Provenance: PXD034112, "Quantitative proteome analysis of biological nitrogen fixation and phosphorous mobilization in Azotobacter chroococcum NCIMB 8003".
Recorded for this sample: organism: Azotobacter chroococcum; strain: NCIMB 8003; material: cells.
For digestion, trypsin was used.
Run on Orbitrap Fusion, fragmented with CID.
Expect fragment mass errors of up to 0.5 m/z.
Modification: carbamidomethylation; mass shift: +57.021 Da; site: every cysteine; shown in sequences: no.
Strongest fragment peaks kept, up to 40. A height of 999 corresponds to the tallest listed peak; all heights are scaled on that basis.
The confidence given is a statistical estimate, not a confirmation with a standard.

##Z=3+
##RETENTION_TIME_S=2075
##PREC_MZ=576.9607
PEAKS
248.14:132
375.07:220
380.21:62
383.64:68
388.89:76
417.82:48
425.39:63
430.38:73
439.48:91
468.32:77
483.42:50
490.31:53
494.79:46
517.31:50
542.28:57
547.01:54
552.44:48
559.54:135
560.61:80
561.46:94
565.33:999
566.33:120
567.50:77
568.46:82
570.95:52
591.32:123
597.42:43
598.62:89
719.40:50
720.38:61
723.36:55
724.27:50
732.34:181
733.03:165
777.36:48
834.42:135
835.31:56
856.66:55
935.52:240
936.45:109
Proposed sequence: QYKNPYTNETIETK
Confidence: 99%
Mods: none
Monoisotopic mass: 1727.8366 Da
Share of listed intensity explained: 35%
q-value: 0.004
Measured neutral mass: 1727.860 Da
Order taken from the database: Q1-Y2, K3-N4, P5-Y6, I11-E12, T13-K14
Fragment assignments: y2 248.14 | y7++ 417.82 | b7-H2O++ 439.48 | y8++ 468.32 | y4 490.31 | b4-NH3 517.31 | y5 591.32 | y10++ 598.62 | y12++ 719.40 | y6 720.38 | b12-H2O++ 732.34 | b6-NH3 777.36 | y7 834.42 | y7 13C 835.31 | y8 935.52 | y8 13C 936.45